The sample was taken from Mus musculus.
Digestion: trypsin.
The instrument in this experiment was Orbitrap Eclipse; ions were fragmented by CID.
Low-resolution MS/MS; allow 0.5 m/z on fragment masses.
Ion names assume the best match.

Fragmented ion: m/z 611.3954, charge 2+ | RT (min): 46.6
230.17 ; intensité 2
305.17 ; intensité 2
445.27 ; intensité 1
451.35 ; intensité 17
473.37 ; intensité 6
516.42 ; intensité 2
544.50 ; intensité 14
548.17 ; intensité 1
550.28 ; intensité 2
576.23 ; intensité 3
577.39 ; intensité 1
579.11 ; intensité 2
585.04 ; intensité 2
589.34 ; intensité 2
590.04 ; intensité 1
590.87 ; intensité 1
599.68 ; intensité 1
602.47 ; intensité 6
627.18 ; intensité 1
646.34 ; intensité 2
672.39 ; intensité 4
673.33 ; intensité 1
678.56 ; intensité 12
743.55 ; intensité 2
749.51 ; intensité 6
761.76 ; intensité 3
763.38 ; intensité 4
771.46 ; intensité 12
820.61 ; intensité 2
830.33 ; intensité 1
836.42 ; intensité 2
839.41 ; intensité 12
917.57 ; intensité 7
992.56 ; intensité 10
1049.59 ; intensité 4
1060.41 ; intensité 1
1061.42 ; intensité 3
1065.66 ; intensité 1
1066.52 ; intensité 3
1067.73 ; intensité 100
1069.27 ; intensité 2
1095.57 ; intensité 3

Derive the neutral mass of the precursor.
From (m/z − 1.00728) × 2 we get 1220.776 Da.

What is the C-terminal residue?
K = lysine.

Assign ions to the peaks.
451.35 is y_1, 550.28 is y_2, 678.56 is y_4, 749.51 is y_5, 820.61 is y_6, 473.37 is b_2, 544.50 is b_3, 672.39 is b_5, 771.46 is b_6, 589.34 is y_3-H2O, 516.42 is a_3, 602.47 is precursor-H2O++, 673.33 is b_5 13C

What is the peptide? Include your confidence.
(tmtpro)-PAAAGVK(tmtpro)
Reliability: 98%
Runners-up: -

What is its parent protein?
Histone H1.5 (H1-5, P43276), residues 159 to 165; number of other genes with the same peptide: 1.

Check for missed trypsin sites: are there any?
No site was missed.

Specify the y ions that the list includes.
y1, y2, y4, y5 and y6.